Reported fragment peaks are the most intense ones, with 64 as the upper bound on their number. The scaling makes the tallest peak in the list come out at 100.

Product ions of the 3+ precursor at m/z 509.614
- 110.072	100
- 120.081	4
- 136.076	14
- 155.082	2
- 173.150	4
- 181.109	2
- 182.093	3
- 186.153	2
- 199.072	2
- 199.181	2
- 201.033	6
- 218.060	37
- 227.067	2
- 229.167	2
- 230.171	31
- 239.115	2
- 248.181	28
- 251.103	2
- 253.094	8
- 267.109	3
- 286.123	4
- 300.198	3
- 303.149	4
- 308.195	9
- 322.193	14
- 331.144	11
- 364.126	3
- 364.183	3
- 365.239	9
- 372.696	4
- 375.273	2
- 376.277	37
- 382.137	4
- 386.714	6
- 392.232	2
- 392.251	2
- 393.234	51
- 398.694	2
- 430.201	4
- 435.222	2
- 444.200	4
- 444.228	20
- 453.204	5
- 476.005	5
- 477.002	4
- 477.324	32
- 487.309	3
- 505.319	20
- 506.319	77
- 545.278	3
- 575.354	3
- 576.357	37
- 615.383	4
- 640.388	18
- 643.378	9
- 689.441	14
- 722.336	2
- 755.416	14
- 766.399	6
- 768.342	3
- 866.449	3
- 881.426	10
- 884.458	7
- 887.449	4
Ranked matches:
* [+229.1629]-YIHEN[+0.9840]YTK[+229.1629] | 99%
Modifications: a TMT 6/10/11-plex tag on the N-terminus, deamidation on N5 and a TMT 6/10/11-plex tag on K8
Molecular formula: C65[13C]8H109N13[15N]2O20
Intensity explained: 63%
Backbone bonds with an ion: 7 of 7
From protein: Procollagen-lysine,2-oxoglutarate 5-dioxygenase 1 (Plod1, Q9R0E2)
Stretches of unproven order: none
Fragment ions: 110.072 is imm(H); 506.319 is b2; 393.234 is b1; 376.277 is y1; 477.324 is y2; 230.171 is tag ion; 444.228 is b5 2+; 640.388 is y3; 136.076 is imm(Y); 322.193 is b3 2+; 755.416 is y4; 365.239 is a1; 643.378 is b3; 884.458 is y5; 386.714 is b4 2+; 382.137 is internal-HEN[+0.9840]; 615.383 is a3; 887.449 is b5; 866.449 is y5-H2O; 267.109 is internal-HE; 364.126 is internal-HEN[+0.9840]-H2O; 239.115 is internal-HE-CO; 435.222 is b5-H2O 2+

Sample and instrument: Origin (species): Mus musculus. Recorded for this sample: strain: C57BL/6J; material: pancreatic islets.